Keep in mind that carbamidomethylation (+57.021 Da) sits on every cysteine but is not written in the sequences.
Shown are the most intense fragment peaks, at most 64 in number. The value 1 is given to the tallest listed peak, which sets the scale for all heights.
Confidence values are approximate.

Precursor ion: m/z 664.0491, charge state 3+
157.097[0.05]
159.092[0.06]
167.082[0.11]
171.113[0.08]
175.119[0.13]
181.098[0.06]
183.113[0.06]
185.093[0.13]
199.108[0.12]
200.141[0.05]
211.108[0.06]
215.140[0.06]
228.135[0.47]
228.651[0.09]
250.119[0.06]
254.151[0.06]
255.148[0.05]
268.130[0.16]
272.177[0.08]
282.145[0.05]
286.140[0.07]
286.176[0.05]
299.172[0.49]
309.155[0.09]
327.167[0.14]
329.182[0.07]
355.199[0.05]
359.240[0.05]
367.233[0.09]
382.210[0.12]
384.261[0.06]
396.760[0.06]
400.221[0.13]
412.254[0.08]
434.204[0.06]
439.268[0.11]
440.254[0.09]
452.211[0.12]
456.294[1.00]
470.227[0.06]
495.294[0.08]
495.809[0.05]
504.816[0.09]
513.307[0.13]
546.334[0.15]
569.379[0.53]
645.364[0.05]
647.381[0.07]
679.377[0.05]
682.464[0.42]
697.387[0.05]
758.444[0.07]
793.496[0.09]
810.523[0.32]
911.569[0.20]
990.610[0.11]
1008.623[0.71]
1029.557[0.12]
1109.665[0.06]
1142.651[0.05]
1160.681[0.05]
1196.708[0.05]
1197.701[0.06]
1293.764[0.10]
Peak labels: y1 175.119, y3 359.240, y4 456.294, y4(2+) 228.651, y5 569.379, y6 682.464, y7 810.523, y8 911.569, y9 1008.623, y9(2+) 504.816, y10 1109.665, y11 1196.708, y12 1293.764, y12(2+) 647.381, b2 228.135, b3 299.172, b4 412.254, b5 513.307, b7 697.387, y4-NH3 439.268, y7-NH3 793.496, y9-H2O 990.610, y9-H2O(2+) 495.809, y10-H2O(2+) 546.334, b2-NH3 211.108, b3-NH3 282.145, b5-H2O 495.294, b7-H2O 679.377, a2 200.141, a4 384.261, internal-PS-CO 157.097, internal-PS-H2O 167.082, internal-TP-CO 171.113, internal-TP-H2O 181.098, internal-PS 185.093, internal-TP 199.108, internal-LT 215.140, internal-TPS-H2O 268.130, internal-TPS 286.140, internal-ALT 286.176, internal-PTQ-H2O 309.155, internal-PTQ 327.167, internal-NALT 400.221, internal-PTQL 440.254, internal-PSPST 470.227, y11+i 1197.701
Shortlist:
1. LNALTPSPSTPTQLLPLAR | 0.99
Calculated monoisotopic mass: 1989.1259 Da | Cleavages seen: 15 of 18 | From protein: PCI domain-containing protein (FUG_LOCUS562620, A0A2H3GPT9) | Residues: 38-56 | Neutral mass: 1989.125 Da | Stretches of unproven order: L1-N2, P6-S7, L17-A18

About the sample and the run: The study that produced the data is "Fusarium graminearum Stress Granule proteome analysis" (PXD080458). The sample was obtained from Fusarium graminearum. Experimental condition: extract: stress granule-enriched fraction. The protein sample was treated with trypsin for digestion. Which instrument? Q Exactive.